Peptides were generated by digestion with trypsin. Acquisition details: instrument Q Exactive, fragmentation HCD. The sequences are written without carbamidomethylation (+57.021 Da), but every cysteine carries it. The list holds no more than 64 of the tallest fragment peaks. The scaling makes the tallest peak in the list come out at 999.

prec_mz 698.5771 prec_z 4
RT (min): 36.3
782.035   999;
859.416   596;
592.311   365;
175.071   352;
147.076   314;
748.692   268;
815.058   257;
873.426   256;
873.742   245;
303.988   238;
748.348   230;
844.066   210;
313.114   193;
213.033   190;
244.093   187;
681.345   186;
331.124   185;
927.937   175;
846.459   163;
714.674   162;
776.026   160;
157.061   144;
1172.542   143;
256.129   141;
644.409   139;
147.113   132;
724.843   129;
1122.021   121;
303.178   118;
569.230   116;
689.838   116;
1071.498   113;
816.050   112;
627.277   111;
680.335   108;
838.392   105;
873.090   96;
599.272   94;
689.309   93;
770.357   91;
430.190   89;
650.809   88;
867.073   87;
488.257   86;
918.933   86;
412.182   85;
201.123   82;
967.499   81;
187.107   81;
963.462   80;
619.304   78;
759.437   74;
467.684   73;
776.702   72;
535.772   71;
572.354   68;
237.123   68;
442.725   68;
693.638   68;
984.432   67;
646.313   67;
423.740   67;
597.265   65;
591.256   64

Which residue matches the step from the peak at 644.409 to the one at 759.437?
The two peaks differ by 115.028; this matches aspartate (D), residue mass 115.027.

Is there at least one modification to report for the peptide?
The answer is no.

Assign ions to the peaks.
147.113 y1
644.409 y5
759.437 y6
846.459 y7
423.740 y7 2+
488.257 y8 2+
724.843 y13 2+
859.416 y16 2+
927.937 y17 2+
963.462 y18 2+
1071.498 y20 2+
714.674 y20 3+
1122.021 y21 2+
748.348 y21 3+
1172.542 y22 2+
782.035 y22 3+
815.058 y23 3+
844.066 y24 3+
873.090 y25 3+
175.071 b2
918.933 y17-H2O 2+
157.061 b2-H2O
244.093 b3-H2O
331.124 b4-H2O
430.190 b5-H2O
147.076 a2
187.107 internal SV
201.123 internal VT
873.426 y25 3+ M+1

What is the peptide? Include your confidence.
SSSSVTTSEAHPATPSSSDESDLERVK
Assignment confidence: very high

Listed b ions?
b2.

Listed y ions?
y1, y5, y6, y7, y8, y13, y16, y17, y18, y20, y21, y22, y23, y24 and y25.